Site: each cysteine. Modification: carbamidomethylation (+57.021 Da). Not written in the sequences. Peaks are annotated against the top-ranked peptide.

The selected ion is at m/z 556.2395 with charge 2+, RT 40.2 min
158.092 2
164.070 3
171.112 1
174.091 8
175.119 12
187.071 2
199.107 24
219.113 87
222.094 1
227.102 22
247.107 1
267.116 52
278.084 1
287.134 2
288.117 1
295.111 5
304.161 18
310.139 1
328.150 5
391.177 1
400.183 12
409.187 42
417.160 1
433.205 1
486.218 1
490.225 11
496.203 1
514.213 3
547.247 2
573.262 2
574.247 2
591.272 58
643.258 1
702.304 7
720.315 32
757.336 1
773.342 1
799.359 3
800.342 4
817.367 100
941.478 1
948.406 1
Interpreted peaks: 175.119 = y1+ | 304.161 = y2+ | 433.205 = y3+ | 490.225 = y4+ | 591.272 = y5+ | 720.315 = y6+ | 817.367 = y7+ | 409.187 = y7++ | 948.406 = y8+ | 295.111 = b2+ | 158.092 = y1-NH3+ | 287.134 = y2-NH3+ | 573.262 = y5-H2O+ | 574.247 = y5-NH3+ | 702.304 = y6-H2O+ | 799.359 = y7-H2O+ | 800.342 = y7-NH3+ | 400.183 = y7-H2O++ | 267.116 = a2+ | 187.071 = int(GE) | 199.107 = int(PE-CO) | 227.102 = int(PE) | 288.117 = int(ETG) | 310.139 = int(PET-H2O) | 328.150 = int(PET) | 417.160 = int(ETGE) | 514.213 = int(PETGE) | 643.258 = int(PETGEE)
Proposed peptides:
1. YMPETGEER, probability 99%
PTMs: none
Formula: C46H70N12O18S
Mass error: -0.7 ppm
Source protein: phosphoenolpyruvate--protein phosphotransferase (SPO3034, Q5LP18)
Position in protein: 105-113
Organism: Ruegeria pomeroyi
Order not shown by the fragments: none

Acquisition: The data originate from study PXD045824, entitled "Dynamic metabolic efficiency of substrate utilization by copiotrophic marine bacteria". Species listed for the study: Alteromonas macleodii and Ruegeria pomeroyi DSS-3. Experimental condition: strain: DSS-3; material: cells; medium: glucose + acetate. Digestion enzyme: trypsin. Data acquired on Orbitrap Fusion.